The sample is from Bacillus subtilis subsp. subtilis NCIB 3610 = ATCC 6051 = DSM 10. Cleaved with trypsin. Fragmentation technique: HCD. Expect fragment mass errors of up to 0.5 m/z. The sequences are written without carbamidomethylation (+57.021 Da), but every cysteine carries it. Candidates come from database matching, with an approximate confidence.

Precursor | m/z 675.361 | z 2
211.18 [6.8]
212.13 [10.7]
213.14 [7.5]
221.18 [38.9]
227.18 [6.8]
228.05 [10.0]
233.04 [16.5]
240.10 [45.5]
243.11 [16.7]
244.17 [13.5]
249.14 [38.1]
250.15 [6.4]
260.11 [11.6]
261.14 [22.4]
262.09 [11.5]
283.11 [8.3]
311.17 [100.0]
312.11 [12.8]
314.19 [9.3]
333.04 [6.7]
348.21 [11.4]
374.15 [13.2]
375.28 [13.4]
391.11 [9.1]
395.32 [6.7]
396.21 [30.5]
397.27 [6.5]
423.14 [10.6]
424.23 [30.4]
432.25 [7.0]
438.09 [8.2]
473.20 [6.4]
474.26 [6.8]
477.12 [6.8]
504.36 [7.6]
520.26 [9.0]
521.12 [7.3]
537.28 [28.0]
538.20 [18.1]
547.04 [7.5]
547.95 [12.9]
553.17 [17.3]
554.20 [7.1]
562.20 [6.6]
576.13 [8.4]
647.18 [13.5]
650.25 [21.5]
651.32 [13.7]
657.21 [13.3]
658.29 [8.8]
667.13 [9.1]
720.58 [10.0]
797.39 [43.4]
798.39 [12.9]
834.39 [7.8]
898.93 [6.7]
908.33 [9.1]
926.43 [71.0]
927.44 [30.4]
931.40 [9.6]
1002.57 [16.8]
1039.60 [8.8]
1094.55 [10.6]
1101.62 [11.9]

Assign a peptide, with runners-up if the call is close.
[Gln->pyro-Glu]-QQAIEFINYLK
How sure: 0.99

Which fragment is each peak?
  311.17 b3
  926.43 y7
  240.10 b2
  797.39 y6
  396.21 a4
  424.23 b4
  537.28 y4
  650.25 y5
  553.17 b5
  243.11 y2-NH3
  798.39 y6 isotope
  260.11 y2
  212.13 a2
  423.14 y3
  520.26 y4-NH3 or y8 2+
  1039.60 y8
  283.11 a3
  554.20 b5 isotope

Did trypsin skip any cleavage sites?
Count: 0.